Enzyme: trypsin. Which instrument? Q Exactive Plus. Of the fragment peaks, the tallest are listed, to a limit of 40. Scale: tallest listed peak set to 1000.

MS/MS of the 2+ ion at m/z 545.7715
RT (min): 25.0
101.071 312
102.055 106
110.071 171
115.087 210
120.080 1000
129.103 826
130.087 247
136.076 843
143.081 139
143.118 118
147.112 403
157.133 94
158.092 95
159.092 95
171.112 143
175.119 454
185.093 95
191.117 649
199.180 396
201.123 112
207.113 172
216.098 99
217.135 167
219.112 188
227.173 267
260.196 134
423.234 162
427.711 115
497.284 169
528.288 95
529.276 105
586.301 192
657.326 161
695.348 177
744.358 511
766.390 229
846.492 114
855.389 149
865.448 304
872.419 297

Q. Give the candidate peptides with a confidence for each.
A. AFQSAYFTR (confidence 99%)

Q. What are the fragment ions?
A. 175.12 y1, 423.23 y3, 586.30 y4, 657.33 y5, 744.36 y6, 872.42 y7, 219.11 b2, 158.09 y1-NH3, 855.39 y7-NH3, 427.71 y7-H2O^2+, 191.12 a2, 216.10 internal QS, 101.07 Imm-Q, 120.08 Imm-F, 136.08 Imm-Y

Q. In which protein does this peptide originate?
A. Probable aquaporin PIP2-5 (PIP2-5, Q9SV31), residues 144 to 152; number of other genes with the same peptide: 1.

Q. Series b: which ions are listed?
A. b2.

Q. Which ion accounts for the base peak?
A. That's Imm-F at m/z 120.080, in other words the immonium ion of phenylalanine.

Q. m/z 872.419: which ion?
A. The identity of the m/z 872.419 peak is y7: the last 7 residues (QSAYFTR), charge 1+.